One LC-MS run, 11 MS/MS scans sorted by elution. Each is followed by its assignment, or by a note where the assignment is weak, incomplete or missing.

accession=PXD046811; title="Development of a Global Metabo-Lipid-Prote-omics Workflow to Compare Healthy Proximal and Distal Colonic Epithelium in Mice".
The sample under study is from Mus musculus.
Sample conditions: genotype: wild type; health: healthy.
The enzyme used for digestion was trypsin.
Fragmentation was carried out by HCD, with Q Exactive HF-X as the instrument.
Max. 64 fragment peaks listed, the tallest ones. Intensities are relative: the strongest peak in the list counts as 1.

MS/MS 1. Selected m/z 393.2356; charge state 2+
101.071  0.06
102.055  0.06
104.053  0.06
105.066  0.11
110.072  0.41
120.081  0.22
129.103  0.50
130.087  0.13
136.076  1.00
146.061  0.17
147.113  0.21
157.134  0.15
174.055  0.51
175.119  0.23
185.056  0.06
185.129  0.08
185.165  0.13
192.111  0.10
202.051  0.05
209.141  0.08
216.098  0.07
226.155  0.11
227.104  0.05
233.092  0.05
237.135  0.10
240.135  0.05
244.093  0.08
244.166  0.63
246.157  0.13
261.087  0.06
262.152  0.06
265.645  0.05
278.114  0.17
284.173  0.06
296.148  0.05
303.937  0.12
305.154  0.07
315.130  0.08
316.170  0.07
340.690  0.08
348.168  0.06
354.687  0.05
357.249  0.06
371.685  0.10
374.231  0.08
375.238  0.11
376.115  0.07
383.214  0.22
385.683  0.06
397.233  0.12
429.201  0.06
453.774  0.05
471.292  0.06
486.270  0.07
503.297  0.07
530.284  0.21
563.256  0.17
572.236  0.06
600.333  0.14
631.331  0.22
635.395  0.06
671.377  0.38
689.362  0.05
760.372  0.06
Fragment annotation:
* 147.113 = y1
* 244.166 = y2
* 357.249 = y3
* 471.292 = y4
* 600.333 = y5
* 671.377 = y6
* 185.129 = b2
* 129.103 = y1-H2O
* 130.087 = y1-NH3
* 226.155 = y2-H2O
* 157.134 = a2
* 315.130 = internal AEN
* 102.055 = imm(E)
Assignment: IAENLPK isolated at M+1
Certainty: high
Monoisotopic mass: 783.4491 Da | Intensity explained: 28% | Bonds covered: 6 of 6 | Order not shown by the fragments: none

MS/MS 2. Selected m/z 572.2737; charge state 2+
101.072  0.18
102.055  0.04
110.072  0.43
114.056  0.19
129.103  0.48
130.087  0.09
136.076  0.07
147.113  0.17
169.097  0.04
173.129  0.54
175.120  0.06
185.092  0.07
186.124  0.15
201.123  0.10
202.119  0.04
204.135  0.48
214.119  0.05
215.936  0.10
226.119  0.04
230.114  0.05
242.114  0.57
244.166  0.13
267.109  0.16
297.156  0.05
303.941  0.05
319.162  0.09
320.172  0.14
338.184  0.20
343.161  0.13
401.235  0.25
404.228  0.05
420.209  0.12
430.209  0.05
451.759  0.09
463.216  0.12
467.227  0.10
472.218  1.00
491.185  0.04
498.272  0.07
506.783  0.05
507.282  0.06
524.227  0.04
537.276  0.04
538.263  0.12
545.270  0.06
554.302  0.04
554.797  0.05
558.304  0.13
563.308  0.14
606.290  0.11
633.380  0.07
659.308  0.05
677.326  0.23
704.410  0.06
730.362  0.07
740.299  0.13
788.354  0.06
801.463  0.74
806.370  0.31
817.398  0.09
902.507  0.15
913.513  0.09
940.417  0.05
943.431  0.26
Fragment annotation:
* 147.113 = y1
* 204.135 = y2
* 319.162 = y3
* 740.299 = y6
* 404.228 = b3
* 940.417 = b7
* 129.103 = y1-H2O
* 130.087 = y1-NH3
* 186.124 = y2-H2O
* 102.055 = imm(E)
* 136.076 = imm(Y)
Assignment: KM(ox)KEYEDGK
Certainty: high
Monoisotopic mass: 1142.5278 Da | Intensity explained: 18% | Bonds covered: 4 of 8 | Order not shown by the fragments: K1-K3, E4-E6

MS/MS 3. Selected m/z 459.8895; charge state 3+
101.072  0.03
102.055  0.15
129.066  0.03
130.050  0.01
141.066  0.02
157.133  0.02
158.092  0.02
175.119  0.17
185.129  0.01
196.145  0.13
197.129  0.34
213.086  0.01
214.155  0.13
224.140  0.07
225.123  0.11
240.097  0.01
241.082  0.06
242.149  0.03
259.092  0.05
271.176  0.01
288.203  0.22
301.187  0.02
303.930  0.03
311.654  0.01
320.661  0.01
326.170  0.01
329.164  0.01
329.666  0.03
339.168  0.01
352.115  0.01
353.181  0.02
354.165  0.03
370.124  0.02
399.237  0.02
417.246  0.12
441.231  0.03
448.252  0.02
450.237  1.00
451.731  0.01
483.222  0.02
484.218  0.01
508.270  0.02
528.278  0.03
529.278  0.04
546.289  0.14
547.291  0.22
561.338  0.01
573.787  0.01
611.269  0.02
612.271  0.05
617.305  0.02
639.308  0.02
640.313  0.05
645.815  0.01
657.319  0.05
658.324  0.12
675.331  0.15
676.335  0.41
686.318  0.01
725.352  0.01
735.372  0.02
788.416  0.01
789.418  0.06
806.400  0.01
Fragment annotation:
* 175.119 = y1
* 451.731 = y7++
* 508.270 = y8++
* 573.787 = y9++
* 617.305 = y10++
* 645.815 = y11++
* 158.092 = y1-NH3
Assignment: SGSMLNDDRLNR
Certainty: high
Monoisotopic mass: 1376.6467 Da | Intensity explained: 6% | Bonds covered: 6 of 11 | Order not shown by the fragments: N6-N11

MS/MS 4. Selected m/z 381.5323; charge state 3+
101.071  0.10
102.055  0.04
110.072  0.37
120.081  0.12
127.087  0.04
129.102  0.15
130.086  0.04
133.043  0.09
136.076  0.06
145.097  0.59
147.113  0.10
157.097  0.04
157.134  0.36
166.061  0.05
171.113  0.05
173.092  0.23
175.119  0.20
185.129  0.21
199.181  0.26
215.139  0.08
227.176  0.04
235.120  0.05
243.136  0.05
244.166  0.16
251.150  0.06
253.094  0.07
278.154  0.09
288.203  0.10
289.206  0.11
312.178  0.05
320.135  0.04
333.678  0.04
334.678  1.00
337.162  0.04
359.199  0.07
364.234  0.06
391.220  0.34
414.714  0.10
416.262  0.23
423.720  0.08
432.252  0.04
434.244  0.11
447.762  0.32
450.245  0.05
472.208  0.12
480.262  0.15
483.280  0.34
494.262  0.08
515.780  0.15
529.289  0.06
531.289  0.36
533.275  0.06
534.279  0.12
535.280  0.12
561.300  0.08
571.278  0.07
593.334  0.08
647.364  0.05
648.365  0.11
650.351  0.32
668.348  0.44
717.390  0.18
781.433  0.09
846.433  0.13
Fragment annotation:
* 147.113 = y1
* 278.154 = y2
* 434.244 = y4
* 337.162 = b3
* 450.245 = b4
* 129.102 = y1-H2O
* 130.086 = y1-NH3
* 320.135 = b3-NH3
* 101.071 = a1
* 110.072 = imm(H)
* 133.043 = imm(C(cam))
Assignment: QHALC(cam)VGVMK
Certainty: high
Monoisotopic mass: 1141.5736 Da | Intensity explained: 12% | Bonds covered: 5 of 9 | Order not shown by the fragments: Q1-A3, C5-V6, G7-V8

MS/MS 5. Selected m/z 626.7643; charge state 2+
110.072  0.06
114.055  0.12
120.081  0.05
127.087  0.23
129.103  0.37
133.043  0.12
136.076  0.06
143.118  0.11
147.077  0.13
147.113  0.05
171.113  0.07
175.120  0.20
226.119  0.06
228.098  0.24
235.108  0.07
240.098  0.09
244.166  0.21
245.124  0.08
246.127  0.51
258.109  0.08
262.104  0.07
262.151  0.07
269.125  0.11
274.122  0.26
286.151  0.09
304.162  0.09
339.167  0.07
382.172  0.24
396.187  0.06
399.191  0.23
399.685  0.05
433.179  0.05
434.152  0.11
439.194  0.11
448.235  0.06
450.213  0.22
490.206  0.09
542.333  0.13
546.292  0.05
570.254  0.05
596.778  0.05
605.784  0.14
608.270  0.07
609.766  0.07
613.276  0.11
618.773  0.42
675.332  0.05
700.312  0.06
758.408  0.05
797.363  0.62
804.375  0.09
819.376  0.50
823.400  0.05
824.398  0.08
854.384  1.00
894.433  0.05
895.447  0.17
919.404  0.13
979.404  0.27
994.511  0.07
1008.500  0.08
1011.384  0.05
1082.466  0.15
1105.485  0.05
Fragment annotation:
* 175.120 = y1
* 819.376 = y8
* 979.404 = y9
* 490.206 = y9++
* 274.122 = b2
* 434.152 = b3
* 133.043 = a1
* 246.127 = a2
* 269.125 = internal PNG
* 120.081 = imm(F)
Assignment: C(cam)IC(cam)PNGFGGDR
Certainty: high
Monoisotopic mass: 1251.5125 Da | Intensity explained: 23% | Bonds covered: 3 of 10 | Order not shown by the fragments: C1-I2, P4-D10

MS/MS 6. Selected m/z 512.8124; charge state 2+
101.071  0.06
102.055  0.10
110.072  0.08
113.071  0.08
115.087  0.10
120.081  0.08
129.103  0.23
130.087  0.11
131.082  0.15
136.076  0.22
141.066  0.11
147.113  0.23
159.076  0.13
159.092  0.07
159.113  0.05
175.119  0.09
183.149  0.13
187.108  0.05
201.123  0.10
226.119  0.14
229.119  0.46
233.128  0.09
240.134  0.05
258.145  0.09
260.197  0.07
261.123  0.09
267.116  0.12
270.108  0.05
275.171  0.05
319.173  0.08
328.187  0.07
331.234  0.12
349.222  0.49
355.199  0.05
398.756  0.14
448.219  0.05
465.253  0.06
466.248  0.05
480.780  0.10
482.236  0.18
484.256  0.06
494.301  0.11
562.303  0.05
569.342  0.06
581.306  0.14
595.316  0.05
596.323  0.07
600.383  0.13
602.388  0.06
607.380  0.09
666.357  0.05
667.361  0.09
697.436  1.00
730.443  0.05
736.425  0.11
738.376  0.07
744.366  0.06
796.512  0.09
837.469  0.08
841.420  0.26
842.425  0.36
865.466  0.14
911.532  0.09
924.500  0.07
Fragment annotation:
* 147.113 = y1
* 600.383 = y5
* 697.436 = y6
* 349.222 = y6++
* 796.512 = y7
* 398.756 = y7++
* 911.532 = y8
* 229.119 = b2
* 328.187 = b3
* 129.103 = y1-H2O
* 130.087 = y1-NH3
* 201.123 = a2
Assignment: IDVPSLRPK
Certainty: very high
Monoisotopic mass: 1023.6077 Da | Intensity explained: 39% | Bonds covered: 5 of 8 | Order not shown by the fragments: S5-P8
Likely also present: EKPQPIPYVYGSR (3+), giving y1 175.119, b2 258.145, y3 319.173, b3 355.199, y4 482.236, y5 581.306, y6 744.366, y7 841.420

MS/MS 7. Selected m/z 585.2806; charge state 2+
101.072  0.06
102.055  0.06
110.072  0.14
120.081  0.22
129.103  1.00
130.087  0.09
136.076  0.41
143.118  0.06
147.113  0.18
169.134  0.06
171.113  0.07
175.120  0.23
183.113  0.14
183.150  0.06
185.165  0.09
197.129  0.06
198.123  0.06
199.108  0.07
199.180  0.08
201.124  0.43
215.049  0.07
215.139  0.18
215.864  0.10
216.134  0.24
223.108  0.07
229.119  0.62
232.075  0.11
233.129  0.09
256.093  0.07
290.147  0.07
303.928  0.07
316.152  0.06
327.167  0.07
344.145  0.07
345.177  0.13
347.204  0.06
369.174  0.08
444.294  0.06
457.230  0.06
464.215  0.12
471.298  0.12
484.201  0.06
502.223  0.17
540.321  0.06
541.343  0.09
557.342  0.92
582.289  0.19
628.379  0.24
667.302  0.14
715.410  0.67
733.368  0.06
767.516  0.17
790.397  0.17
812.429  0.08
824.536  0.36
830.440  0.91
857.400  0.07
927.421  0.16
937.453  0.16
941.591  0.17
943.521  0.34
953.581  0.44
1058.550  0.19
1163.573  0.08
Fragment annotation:
* 147.113 = y1
* 129.103 = y1-H2O
* 130.087 = y1-NH3
* 223.108 = a2
* 102.055 = imm(E)
* 120.081 = imm(F)
* 136.076 = imm(Y)
Assignment: YSEAVFYYK
Certainty: low
Likely also present: SKEGPLLVLGR (2+), giving y1 175.120, b2 216.134, b3 345.177, y4 444.294, y7 767.516, y8 824.536, y9 953.581

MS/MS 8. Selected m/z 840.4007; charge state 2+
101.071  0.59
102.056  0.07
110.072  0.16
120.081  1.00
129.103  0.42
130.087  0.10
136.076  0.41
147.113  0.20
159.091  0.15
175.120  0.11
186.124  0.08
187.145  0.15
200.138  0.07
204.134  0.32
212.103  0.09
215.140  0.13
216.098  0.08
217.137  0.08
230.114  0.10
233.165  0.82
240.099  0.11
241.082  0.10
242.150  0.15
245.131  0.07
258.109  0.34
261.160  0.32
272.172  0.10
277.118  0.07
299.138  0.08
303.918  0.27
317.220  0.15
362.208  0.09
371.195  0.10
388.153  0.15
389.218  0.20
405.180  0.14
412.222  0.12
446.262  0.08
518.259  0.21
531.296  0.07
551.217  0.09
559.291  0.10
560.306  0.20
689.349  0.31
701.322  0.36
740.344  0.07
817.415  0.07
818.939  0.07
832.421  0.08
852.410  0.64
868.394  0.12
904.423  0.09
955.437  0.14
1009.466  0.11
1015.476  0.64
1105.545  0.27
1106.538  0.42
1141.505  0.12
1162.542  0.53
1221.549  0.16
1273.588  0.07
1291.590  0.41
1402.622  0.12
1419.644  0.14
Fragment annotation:
* 147.113 = y1
* 204.134 = y2
* 317.220 = y3
* 446.262 = y4
* 560.306 = y5
* 689.349 = y6
* 852.410 = y7
* 1015.476 = y8
* 1162.542 = y9
* 1291.590 = y10
* 1419.644 = y11
* 261.160 = b2
* 389.218 = b3
* 518.259 = b4
* 129.103 = y1-H2O
* 130.087 = y1-NH3
* 186.124 = y2-H2O
* 1402.622 = y11-NH3
* 701.322 = y11-H2O++
* 233.165 = a2
* 230.114 = internal QE-CO
* 240.099 = internal QE-H2O
* 242.150 = internal LQ
* 258.109 = internal QE
* 277.118 = internal EF
* 371.195 = internal LQE
* 405.180 = internal QEF
* 101.071 = imm(Q)
* 102.056 = imm(E)
* 120.081 = imm(F)
* 136.076 = imm(Y)
Assignment: FLQEFYYENELGK
Certainty: very high
Monoisotopic mass: 1678.7879 Da | Intensity explained: 70% | Bonds covered: 11 of 12 | Order not shown by the fragments: F1-L2

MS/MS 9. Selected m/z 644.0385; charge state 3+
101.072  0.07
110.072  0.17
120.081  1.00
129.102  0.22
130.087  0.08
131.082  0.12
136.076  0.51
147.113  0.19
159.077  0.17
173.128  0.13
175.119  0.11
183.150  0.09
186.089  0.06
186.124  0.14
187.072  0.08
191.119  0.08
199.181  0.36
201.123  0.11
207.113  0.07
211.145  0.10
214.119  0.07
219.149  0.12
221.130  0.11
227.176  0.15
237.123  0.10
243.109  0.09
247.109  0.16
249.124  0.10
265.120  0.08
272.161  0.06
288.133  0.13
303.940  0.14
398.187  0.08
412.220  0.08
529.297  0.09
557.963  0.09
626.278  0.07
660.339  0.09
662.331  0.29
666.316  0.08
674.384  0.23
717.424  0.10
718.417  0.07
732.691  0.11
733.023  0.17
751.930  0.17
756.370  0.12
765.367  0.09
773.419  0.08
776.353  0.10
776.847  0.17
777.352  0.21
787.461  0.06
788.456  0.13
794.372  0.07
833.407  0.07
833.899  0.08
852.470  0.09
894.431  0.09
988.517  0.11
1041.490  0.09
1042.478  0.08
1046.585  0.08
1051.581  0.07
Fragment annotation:
* 147.113 = y1
* 674.384 = y6
* 787.461 = y7
* 1051.581 = y9
* 751.930 = y13++
* 852.470 = y15++
* 227.176 = b2
* 129.102 = y1-H2O
* 130.087 = y1-NH3
* 199.181 = a2
* 412.220 = internal LSNP
* 101.072 = imm(Q)
* 136.076 = imm(Y)
Assignment: LLSNPLLQTYLPNSTKK
Certainty: high
Monoisotopic mass: 1929.0935 Da | Intensity explained: 26% | Bonds covered: 6 of 16 | Order not shown by the fragments: S3-N4, P5-Q8, T9-Y10, P12-K16

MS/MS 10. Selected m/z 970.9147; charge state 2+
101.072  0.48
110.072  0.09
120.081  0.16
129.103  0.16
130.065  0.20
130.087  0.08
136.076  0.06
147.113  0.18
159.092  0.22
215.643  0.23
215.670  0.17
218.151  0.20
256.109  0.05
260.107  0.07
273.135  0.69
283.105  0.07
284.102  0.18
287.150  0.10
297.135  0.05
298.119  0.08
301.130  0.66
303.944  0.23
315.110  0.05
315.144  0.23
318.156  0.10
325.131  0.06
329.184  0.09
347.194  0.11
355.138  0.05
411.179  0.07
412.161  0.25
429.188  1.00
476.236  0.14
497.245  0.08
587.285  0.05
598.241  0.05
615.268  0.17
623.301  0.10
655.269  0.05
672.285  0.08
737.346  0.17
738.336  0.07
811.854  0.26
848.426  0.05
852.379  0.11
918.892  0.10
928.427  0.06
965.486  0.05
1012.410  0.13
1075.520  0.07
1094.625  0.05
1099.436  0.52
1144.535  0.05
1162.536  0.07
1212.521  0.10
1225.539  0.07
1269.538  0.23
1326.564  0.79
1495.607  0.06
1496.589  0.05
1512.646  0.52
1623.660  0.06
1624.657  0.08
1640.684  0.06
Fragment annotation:
* 147.113 = y1
* 218.151 = y2
* 347.194 = y3
* 476.236 = y4
* 623.301 = y5
* 737.346 = y6
* 852.379 = y7
* 1012.410 = y8
* 1099.436 = y9
* 1212.521 = y10
* 1269.538 = y11
* 1326.564 = y12
* 1512.646 = y13
* 1640.684 = y14
* 301.130 = b2
* 429.188 = b3
* 615.268 = b4
* 672.285 = b5
* 129.103 = y1-H2O
* 130.087 = y1-NH3
* 329.184 = y3-H2O
* 1495.607 = y13-NH3
* 1623.660 = y14-NH3
* 811.854 = y14-H2O++
* 284.102 = b2-NH3
* 411.179 = b3-H2O
* 412.161 = b3-NH3
* 598.241 = b4-NH3
* 655.269 = b5-NH3
* 273.135 = a2
* 287.150 = internal WQ-CO
* 315.144 = internal WQ
* 101.072 = imm(Q)
* 120.081 = imm(F)
* 159.092 = imm(W)
* 1624.657 = y14-NH3 iso1
Assignment: NWQWGGLSC(cam)DNFEEAK
Certainty: very high
Monoisotopic mass: 1939.8159 Da | Intensity explained: 78% | Bonds covered: 14 of 15 | Order not shown by the fragments: N1-W2

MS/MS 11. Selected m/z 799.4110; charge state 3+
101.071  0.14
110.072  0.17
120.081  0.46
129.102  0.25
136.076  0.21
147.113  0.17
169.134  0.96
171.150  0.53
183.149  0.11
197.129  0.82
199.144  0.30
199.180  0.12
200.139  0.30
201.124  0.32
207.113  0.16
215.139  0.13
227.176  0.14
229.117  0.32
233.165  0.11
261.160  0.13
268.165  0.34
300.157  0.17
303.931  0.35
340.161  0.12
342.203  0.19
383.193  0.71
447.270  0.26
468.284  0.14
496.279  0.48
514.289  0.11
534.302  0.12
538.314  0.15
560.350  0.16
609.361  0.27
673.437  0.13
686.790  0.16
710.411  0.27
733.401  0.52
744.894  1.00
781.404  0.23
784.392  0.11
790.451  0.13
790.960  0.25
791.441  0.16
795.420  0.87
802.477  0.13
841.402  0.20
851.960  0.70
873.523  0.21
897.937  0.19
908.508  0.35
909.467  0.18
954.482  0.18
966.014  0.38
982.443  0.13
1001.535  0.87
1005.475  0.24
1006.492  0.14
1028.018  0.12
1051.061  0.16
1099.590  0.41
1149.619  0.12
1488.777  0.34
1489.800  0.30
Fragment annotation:
* 534.302 = y4
* 795.420 = y6
* 909.467 = y7
* 841.402 = y15++
* 897.937 = y16++
* 954.482 = y17++
* 1028.018 = y18++
* 229.117 = b2
* 342.203 = b3
* 201.124 = a2
* 120.081 = imm(F)
* 136.076 = imm(Y)
Assignment: DIIFLLDGSDNVGKNNFPYVR
Certainty: high
Monoisotopic mass: 2395.2172 Da | Intensity explained: 18% | Bonds covered: 8 of 20 | Order not shown by the fragments: D1-I2, D7-K14, N16-F17, P18-R21